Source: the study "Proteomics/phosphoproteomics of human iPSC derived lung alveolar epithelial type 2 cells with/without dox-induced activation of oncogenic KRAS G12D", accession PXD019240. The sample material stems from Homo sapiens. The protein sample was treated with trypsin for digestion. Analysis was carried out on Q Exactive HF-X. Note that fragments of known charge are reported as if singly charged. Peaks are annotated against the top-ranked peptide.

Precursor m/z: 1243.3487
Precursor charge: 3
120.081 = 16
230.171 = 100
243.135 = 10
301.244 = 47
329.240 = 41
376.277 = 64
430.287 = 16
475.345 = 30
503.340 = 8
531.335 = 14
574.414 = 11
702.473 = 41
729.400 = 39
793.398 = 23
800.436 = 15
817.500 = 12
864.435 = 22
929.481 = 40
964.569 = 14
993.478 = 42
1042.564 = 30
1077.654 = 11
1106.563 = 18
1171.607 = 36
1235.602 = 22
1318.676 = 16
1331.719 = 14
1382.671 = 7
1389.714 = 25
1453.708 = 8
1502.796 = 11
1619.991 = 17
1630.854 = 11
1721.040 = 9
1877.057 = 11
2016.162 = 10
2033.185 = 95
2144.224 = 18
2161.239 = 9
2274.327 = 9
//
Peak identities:
- 376.277: y1+ +K[TMT6plex]
- 475.345: y2+ +V
- 574.414: y3+ +V
- 702.473: y4+ +Q
- 817.500: y5+ +D
- 964.569: y6+ +F
- 1077.654: y7+ +L
- 1619.991: y10+ +GK[TMT6plex]Q
- 1721.040: y11+ +T
- 2033.185: y14+ +PNT
- 2161.239: y15+ +Q
- 2274.327: y16+ +I
- 329.240: b1+ +[TMT6plex]-V
- 430.287: b2+ +T
- 531.335: b3+ +T
- 793.398: b5+ +M[Oxidation]D
- 864.435: b6+ +A
- 993.478: b7+ +E
- 1106.563: b8+ +L
- 1235.602: b9+ +E
- 1382.671: b10+ +F
- 1453.708: b11+ +A
- 2016.162: y14-NH3+
- 2144.224: y15-NH3+
- 729.400: b5-CH4SO+
- 800.436: b6-CH4SO+
- 929.481: b7-CH4SO+
- 1042.564: b8-CH4SO+
- 1171.607: b9-CH4SO+
- 1318.676: b10-CH4SO+
- 1389.714: b11-CH4SO+
- 1502.796: b12-CH4SO+
- 1630.854: b13-CH4SO+
- 301.244: a1+
- 503.340: a3+
- 243.135: internal EL
- 120.081: F immonium
- 230.171: cleaved tag
Rank 1: [TMT6plex]-VTTM[Oxidation]DAELEFAIQPNTTGK[TMT6plex]QLFDQVVK[TMT6plex] isolated at M+1, probability 99%
PTMs: a TMT 6/10/11-plex tag on the N-terminus, oxidation on M4, a TMT 6/10/11-plex tag on K19 and a TMT 6/10/11-plex tag on K27 | Elemental formula: C158[13C]12H275N36[15N]3O51S | Theoretical neutral mass: 3726.0158 Da | Bonds covered: 21 of 26 | Measured neutral mass: 3727.024 Da (M+1 peak)